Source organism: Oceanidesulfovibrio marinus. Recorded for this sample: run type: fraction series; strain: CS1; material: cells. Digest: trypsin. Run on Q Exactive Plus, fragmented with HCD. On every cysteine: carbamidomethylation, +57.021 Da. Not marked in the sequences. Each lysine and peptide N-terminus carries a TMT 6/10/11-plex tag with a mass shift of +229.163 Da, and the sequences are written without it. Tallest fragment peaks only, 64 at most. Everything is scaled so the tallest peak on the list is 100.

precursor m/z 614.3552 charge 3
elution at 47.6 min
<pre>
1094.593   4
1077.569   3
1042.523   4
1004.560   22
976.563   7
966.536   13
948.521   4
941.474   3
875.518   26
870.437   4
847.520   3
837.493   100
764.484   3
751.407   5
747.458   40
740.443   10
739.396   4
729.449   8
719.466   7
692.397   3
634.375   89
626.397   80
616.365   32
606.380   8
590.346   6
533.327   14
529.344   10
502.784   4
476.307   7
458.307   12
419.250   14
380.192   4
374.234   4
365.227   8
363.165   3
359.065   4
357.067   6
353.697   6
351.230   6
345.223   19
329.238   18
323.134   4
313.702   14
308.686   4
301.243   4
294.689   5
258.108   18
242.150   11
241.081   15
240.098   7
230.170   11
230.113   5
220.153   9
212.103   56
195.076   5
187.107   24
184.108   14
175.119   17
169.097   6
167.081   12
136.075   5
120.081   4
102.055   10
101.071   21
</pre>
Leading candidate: VFGTLQEPNPALGLR (confidence 0.99)
Modified residues: only the fixed ones
Molecular formula: C81[13C]4H138N21[15N]O23
Monoisotopic mass: 1840.0410 Da
Mass error: +1.5 ppm
Bonds covered: 13 of 14
Taxon: Oceanidesulfovibrio marinus
Precursor neutral mass: 1840.044 Da
Peak annotations: 837.493 y8, 634.375 b4, 626.397 y6, 212.103 int PN, 747.458 b5, 616.365 b4-18, 875.518 b6, 1004.560 b7, 101.071 immonium Q, 345.223 y3, 329.238 b1, 258.108 int QE, 175.119 y1, 533.327 b3, 184.108 int PN-28, 313.702 y6^2+, 419.250 y8^2+, 966.536 y9, 458.307 y4, 242.150 int LQ, 230.170 whole tag, 102.055 immonium E, 740.443 y7, 529.344 y5, 729.449 b5-18, 606.380 a4, 476.307 b2, 719.466 a5, 976.563 a7, 240.098 int QE-18, 169.097 int PA, 230.113 int QE-28, 120.081 immonium F, 380.192 int PNPA, 301.243 a1, 1094.593 y10, 948.521 y9-18, 847.520 a6, 1077.569 y10-17